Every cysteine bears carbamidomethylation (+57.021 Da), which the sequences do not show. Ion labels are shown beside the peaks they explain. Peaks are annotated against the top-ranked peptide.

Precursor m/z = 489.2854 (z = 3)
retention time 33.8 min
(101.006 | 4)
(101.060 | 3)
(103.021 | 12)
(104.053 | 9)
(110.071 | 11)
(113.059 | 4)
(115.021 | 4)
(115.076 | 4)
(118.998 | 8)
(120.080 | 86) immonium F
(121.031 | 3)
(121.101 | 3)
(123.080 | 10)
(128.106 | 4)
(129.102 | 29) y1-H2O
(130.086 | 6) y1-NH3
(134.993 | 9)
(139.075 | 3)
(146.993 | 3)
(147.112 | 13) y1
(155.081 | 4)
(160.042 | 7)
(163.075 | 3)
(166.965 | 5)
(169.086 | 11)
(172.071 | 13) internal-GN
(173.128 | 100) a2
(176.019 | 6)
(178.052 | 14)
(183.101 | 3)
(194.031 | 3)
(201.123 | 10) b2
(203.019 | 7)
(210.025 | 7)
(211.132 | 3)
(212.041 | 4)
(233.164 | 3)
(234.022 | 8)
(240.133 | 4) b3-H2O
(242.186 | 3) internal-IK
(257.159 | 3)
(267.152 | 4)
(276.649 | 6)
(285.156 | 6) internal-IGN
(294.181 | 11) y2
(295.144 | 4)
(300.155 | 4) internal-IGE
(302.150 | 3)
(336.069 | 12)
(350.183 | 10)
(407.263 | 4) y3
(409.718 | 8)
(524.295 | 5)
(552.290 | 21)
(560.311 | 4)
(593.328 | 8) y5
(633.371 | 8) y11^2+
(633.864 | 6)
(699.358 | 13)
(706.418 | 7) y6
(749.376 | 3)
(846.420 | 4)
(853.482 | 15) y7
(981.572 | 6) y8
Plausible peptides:
* SIGNIKFIGELFK | 0.50
* SLGNIKFIGELFK | 0.50
Precursor neutral mass: 1464.834 Da

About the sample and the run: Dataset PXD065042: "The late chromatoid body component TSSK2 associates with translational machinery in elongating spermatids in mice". In terms of species, the sample is from Mus musculus. The enzyme used for digestion was trypsin. Acquisition details: instrument Q Exactive HF, fragmentation HCD.